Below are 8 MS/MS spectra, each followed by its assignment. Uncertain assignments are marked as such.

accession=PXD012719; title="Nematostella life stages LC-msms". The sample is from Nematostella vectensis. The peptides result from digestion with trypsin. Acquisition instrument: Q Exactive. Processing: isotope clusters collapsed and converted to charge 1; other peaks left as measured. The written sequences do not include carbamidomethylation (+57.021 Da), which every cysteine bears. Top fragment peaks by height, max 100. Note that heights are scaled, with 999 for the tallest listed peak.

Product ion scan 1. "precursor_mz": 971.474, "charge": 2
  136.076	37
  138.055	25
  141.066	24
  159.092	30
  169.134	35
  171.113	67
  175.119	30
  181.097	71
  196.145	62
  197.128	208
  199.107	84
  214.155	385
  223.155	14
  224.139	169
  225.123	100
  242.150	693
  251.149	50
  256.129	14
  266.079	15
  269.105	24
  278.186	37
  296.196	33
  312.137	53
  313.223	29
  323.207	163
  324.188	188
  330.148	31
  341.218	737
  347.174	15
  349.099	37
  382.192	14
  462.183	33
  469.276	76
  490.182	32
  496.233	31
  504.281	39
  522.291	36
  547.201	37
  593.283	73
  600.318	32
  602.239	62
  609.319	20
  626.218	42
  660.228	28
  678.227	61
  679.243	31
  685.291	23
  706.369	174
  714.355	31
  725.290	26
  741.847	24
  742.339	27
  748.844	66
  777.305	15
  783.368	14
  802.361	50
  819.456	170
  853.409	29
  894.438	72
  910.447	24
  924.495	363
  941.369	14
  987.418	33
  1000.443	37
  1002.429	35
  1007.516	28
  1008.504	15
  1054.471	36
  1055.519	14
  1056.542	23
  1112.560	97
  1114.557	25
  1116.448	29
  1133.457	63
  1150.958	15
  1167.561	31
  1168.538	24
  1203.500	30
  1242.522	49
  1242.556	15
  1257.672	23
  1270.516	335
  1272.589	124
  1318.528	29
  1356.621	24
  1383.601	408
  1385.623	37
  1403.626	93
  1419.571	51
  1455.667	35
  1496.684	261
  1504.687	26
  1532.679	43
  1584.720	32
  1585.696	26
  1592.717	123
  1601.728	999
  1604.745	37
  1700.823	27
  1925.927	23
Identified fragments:
y14 1601.73
b3 341.22
b2 242.15
a2 214.16
y8 924.50
internal-VP 197.13
b3-NH3 324.19
internal-PLNMHL 706.37
b2-H2O 224.14
b3-H2O 323.21
y11 1272.59
b14-H2O 1592.72
b2-NH3 225.12
y10 1112.56
y12 1403.63
internal-PT 199.11
y4 469.28
internal-PLNMH 593.28
internal-PT-H2O 181.10
internal-PT-CO 171.11
internal-PTM-H2O 312.14
internal-HL 251.15
internal-MCG 349.10
b9-H2O 1000.44
y12-H2O 1385.62
internal-PTMCG 547.20
b5-NH3 522.29
b13-H2O 1455.67
internal-VP-CO 169.13
internal-PTMC 490.18
y14-NH3 1584.72
y5 600.32
internal-PTM 330.15
y6 714.36
internal-LNMH 496.23
b15-H2O++ 853.41
a3 313.22
y13 1504.69
b16-NH3++ 910.45
internal-MH 269.11
internal-MHL 382.19
internal-HL-CO 223.16
Rank 1: QLVPTMCGMPLNMHLIS - high
Taxon: Nematostella vectensis | Cleavage: one end was not made by the enzyme

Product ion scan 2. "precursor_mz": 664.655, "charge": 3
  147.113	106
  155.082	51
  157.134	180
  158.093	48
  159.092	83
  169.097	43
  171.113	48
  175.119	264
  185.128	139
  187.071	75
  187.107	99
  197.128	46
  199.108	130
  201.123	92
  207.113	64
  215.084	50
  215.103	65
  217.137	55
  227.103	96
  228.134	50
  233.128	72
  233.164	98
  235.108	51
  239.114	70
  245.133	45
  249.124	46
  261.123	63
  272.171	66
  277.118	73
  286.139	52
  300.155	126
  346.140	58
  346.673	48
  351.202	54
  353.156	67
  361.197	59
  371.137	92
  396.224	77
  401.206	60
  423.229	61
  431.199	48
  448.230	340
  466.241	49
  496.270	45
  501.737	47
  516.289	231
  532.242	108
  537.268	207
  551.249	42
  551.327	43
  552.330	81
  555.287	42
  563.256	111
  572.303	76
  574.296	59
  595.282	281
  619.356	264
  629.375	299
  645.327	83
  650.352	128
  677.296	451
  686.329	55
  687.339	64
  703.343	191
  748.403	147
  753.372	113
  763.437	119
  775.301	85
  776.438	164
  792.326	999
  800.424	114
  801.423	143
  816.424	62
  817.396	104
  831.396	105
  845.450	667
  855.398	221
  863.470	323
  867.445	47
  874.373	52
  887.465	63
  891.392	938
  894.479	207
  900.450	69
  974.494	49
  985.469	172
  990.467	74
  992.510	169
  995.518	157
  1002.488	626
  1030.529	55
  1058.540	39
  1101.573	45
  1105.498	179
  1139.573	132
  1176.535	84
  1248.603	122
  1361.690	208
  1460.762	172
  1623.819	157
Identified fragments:
y6 792.33
y7 891.39
b9 1002.49
y5 677.30
y3 448.23
y1 175.12
b6 703.34
y9 1105.50
b9-NH3 985.47
internal-GEL 300.16
y4 563.26
y6-NH3 775.30
y10 1176.54
imm. W 159.09
b5 572.30
y8 990.47
b8 887.47
b7 816.42
y2 361.20
internal-ADV 286.14
y7-NH3 874.37
a9 974.49
y3-NH3 431.20
y1-NH3 158.09
b10 1101.57
Rank 1: (carb)-KTGELMLADVVDNDSWR - fairly high
Taxon: Nematostella vectensis

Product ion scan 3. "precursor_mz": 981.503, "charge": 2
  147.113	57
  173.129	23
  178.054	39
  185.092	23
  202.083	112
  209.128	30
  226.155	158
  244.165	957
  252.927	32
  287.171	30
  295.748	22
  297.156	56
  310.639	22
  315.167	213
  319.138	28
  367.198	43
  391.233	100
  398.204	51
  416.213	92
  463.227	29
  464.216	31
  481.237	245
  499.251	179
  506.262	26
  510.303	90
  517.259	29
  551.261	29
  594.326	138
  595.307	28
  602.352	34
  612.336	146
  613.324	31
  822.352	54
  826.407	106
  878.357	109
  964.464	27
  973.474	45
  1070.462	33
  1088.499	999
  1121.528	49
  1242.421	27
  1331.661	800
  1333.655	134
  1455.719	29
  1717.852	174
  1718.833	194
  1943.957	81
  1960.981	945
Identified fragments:
y2 244.17
y14 1331.66
b3 315.17
b5-H2O 499.25
b18 1717.85
y2-H2O 226.16
b6-H2O 612.34
b2 202.08
b4 416.21
internal-PLGGGK 510.30
y1 147.11
b3-H2O 297.16
y8 822.35
b4-H2O 398.20
y12 1121.53
b6-NH3 613.32
a3 287.17
b5 517.26
y4 506.26
Rank 1: NSLTTLPLGGGKGGSDFDPK as its M+1 isotope - high
Taxon: Nematostella vectensis

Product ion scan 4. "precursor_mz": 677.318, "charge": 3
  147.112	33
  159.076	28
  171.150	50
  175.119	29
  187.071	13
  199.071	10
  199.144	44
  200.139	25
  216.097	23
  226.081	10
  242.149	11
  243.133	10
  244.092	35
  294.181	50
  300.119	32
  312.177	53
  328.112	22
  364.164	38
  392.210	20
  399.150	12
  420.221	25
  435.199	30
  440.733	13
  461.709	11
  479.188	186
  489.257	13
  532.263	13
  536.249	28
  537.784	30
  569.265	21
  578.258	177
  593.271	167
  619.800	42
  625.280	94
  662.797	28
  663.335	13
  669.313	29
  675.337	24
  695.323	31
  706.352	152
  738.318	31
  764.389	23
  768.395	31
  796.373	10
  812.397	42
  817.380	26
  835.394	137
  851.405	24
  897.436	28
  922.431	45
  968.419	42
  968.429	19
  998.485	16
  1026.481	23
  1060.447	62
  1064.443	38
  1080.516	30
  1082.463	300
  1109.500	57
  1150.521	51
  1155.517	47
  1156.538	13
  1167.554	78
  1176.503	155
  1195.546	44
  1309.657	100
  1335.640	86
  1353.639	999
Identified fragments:
b10 1082.46
y6 593.27
y7 706.35
y8 835.39
a11 1167.55
b11 1195.55
b9 968.42
b10-H2O 1064.44
y3 364.16
y1 147.11
b6 695.32
y4 435.20
b12++ 662.80
y5 536.25
b2 159.08
y8-H2O 817.38
b5 532.26
b7 796.37
Rank 1: TGVHHYTGN(deam)NIELGTACGK - fairly high; else TGVHHYTGNN(deam)IELGTACGK - very low
The doubt is over which residue is modified.
Taxon: Nematostella vectensis

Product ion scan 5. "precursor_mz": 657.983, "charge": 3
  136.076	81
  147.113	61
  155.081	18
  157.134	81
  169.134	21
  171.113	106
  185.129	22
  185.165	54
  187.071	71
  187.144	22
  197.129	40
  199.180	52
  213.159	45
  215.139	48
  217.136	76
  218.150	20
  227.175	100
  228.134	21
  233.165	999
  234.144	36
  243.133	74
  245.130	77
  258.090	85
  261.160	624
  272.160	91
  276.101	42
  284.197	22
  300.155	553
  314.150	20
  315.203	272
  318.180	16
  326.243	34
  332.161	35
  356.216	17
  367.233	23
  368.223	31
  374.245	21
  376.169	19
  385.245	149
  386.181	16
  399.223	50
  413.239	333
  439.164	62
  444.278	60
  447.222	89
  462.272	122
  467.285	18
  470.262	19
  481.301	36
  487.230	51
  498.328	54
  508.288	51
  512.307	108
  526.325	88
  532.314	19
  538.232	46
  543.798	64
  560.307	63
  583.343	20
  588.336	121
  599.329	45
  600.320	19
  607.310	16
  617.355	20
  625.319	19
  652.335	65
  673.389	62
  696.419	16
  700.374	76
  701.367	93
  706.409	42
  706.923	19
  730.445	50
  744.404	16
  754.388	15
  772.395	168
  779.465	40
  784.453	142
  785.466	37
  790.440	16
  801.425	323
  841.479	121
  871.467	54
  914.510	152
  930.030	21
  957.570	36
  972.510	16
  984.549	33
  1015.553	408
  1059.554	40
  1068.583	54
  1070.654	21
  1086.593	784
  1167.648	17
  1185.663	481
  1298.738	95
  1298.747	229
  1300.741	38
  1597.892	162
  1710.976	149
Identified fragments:
y8 784.45
y6 588.34
y9 841.48
b2-H2O 258.09
imm. Y 136.08
y13++ 652.34
b3 439.16
y1 147.11
y4 444.28
b4 538.23
b2 276.10
y11 1059.55
y2 234.14
y10 972.51
Rank 1: (carb)-TMYVMPFSMGPVGSPISK - low

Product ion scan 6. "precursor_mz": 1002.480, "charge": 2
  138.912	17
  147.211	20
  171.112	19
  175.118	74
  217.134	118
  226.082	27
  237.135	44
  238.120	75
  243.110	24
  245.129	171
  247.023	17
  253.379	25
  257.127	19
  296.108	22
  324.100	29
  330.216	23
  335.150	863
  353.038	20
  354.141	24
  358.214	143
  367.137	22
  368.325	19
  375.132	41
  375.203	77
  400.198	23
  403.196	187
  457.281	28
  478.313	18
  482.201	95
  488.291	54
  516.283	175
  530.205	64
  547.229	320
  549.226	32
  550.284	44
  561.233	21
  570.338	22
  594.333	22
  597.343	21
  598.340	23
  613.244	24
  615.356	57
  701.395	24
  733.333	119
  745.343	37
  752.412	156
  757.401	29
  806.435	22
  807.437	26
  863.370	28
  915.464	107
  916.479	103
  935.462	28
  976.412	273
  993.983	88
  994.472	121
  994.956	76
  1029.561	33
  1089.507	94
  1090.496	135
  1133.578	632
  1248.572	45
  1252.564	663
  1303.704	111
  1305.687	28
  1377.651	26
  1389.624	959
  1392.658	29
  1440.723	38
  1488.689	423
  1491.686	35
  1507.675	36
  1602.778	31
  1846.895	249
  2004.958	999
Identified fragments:
y11 1389.62
y2 335.15
y10 1252.56
y12 1488.69
y4 547.23
y8 976.41
b4 403.20
b5 516.28
internal-PF 245.13
b7 752.41
internal-PFI 358.21
y6 733.33
internal-PF-CO 217.13
b8 915.46
y9 1089.51
precursor-NH3++ 993.98
a4 375.20
b3-H2O 238.12
y1 175.12
y4-NH3 530.21
b6 615.36
internal-VH 237.14
b13-NH3 1440.72
internal-PFIVHY 757.40
internal-PFIV 457.28
internal-VHY 400.20
b6-H2O 597.34
Rank 1: ASPFIVHYINESVPDCR - fairly high
Taxon: Nematostella vectensis

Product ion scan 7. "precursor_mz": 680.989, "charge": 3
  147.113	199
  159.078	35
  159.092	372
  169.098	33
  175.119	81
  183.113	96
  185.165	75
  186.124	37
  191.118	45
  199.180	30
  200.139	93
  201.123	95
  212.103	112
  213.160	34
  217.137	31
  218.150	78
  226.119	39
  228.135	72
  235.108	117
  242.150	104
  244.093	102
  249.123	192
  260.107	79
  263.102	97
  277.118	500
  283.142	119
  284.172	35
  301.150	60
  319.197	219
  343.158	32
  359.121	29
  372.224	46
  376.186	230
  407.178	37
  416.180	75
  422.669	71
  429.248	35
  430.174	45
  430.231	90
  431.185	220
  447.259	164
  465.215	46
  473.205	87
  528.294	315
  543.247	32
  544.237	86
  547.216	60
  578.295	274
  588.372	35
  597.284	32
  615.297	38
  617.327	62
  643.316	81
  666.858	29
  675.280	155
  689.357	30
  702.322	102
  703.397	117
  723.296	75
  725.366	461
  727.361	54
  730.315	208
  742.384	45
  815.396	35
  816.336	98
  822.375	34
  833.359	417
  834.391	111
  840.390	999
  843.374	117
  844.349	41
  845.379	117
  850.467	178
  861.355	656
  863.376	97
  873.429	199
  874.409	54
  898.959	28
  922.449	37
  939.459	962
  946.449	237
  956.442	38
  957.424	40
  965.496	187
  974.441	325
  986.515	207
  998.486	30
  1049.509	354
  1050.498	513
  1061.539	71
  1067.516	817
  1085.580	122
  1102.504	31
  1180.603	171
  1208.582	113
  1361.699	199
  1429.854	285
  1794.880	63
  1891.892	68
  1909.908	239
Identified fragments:
y7 840.39
y8 939.46
y9 1067.52
b7 861.36
y9-NH3 1050.50
y6 725.37
a7 833.36
imm. W 159.09
y9-H2O 1049.51
b8 974.44
y5 578.30
y16 1909.91
y16-H2O++ 946.45
b7++ 431.19
y3 319.20
y1 147.11
y10 1180.60
y4 447.26
b6 675.28
internal-DF-CO 235.11
internal-IQ 242.15
internal-DQ 244.09
internal-DF 263.10
y2-NH3 201.12
y2-H2O 200.14
y4-NH3 430.23
internal-MQ 260.11
y2 218.15
internal-N(deam)GKD 416.18
internal-QV 228.14
b7-NH3++ 422.67
y16-H2O 1891.89
y15 1794.88
b5 547.22
internal-N(deam)GK 301.15
internal-DQW 430.17
b8-NH3 957.42
internal-GK 186.12
y4-H2O 429.25
y7-H2O 822.38
internal-QVD 343.16
b9 1102.50
Rank 1: MN(deam)GKDQWIQVDFMQTAK - high
Taxon: Nematostella vectensis

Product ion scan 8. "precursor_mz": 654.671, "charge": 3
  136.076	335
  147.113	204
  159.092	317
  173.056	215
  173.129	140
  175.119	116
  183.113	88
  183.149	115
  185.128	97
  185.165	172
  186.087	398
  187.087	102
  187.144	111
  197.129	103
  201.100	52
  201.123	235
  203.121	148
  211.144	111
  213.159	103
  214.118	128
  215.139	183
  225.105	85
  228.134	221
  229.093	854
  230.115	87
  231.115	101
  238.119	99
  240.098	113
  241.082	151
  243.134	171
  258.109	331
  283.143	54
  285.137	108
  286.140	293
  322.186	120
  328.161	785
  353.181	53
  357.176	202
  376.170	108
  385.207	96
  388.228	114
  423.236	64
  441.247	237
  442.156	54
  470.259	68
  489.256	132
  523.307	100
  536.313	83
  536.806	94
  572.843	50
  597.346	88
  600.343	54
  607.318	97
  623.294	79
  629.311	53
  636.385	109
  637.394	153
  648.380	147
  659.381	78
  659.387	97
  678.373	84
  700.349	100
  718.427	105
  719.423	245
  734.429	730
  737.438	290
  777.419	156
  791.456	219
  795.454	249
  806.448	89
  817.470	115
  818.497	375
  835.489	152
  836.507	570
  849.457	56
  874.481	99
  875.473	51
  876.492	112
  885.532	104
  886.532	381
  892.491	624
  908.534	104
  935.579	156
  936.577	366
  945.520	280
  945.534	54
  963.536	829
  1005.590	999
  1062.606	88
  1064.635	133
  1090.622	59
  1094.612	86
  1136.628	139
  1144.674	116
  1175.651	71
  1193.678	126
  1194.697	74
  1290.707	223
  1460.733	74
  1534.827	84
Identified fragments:
b2 229.09
y9 963.54
b3 328.16
y6 734.43
y8 892.49
y9-H2O 945.52
b4 441.25
internal-VAG 228.13
y1 147.11
y7 835.49
internal-PMFI 489.26
y7-H2O 817.47
internal-PMF 376.17
y8-H2O 874.48
y10 1062.61
internal-AGT 230.12
internal-QVLE 470.26
b4-H2O 423.24
a2 201.10
y8-NH3 875.47
Rank 1: (carb)-GQVLEESNVAGTPMFIVK - fairly high